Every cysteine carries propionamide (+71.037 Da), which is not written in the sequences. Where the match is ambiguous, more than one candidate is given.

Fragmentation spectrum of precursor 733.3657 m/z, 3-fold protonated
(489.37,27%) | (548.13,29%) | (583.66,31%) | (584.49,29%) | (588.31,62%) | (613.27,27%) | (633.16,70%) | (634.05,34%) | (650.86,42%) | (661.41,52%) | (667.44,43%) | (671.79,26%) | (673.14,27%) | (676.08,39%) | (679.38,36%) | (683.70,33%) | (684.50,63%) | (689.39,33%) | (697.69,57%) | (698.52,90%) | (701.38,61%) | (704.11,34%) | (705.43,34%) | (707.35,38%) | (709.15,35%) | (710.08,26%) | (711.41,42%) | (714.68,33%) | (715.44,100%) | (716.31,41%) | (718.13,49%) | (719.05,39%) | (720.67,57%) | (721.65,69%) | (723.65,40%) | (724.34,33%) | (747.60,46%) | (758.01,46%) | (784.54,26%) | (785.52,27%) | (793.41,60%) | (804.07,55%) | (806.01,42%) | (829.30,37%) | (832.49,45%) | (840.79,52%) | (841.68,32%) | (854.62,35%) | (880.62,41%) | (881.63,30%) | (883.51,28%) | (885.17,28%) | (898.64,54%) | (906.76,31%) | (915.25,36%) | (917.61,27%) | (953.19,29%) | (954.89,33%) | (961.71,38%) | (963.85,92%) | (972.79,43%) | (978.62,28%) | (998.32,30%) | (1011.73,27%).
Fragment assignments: 588.31: y5 | 701.38: y6 +L | 829.30: y7 +Q | 650.86: y11(2+) | 707.35: y12(2+) +I | 758.01: y13(2+) +T | 793.41: y14(2+) +A | 613.27: b6 | 684.50: b7 +A | 785.52: b8 +T | 898.64: b9 +I | 806.01: b15(2+) | 784.54: y14-H2O(2+)
ID: GAEQNLATIDGLWQLSDNPR (high)
PTMs: none | Molecular formula: C94H148N28O33 | Intensity explained: 22% | Backbone bonds with an ion: 7 of 19 | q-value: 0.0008 | Measured neutral mass: 2197.075 Da

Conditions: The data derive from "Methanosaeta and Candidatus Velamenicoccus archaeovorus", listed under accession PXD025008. The sample: run type: fraction series; organism: Methanosaeta and Candidatus Velamenicoccus archaeovorus (enrichment culture); material: cells; medium: methanogenic medium with limonene as carbon source; extract: 10 000 S pellet (10kS cells); fraction: gel slice 10. The protease here was trypsin. Mass spectrometer: LTQ Orbitrap Velos. Fragmentation method: CID. Fragment tolerance: 0.5 m/z.